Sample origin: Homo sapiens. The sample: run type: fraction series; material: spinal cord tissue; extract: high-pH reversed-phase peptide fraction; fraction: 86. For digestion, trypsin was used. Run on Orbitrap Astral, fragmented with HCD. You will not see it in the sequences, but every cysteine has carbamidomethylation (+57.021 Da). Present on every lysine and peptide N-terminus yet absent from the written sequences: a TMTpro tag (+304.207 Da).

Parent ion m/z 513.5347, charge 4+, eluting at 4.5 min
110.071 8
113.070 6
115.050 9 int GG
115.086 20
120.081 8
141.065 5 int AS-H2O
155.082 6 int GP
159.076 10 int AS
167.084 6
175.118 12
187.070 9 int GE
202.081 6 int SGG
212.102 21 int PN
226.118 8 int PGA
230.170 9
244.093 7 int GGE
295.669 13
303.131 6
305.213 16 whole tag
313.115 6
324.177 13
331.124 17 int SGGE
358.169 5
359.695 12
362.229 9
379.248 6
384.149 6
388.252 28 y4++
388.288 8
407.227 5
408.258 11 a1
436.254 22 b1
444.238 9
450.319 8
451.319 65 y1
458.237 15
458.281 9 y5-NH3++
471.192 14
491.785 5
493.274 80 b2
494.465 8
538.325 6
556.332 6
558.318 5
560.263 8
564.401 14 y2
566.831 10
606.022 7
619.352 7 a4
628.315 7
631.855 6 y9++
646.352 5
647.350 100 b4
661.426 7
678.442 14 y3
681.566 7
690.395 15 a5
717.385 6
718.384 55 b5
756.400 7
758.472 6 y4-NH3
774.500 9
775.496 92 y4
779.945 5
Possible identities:
* MGPGAASGGER(cit)PNLK [strong]
Mods: citrullination on R11; Molecular formula: C75[13C]14H149N21[15N]4O27S; Calculated mass: 2050.1127 Da; Error: -1.4 ppm; Matched intensity: 67%; Cleavages seen: 9 of 14; Stretches of unproven order: P3-G4, S7-R11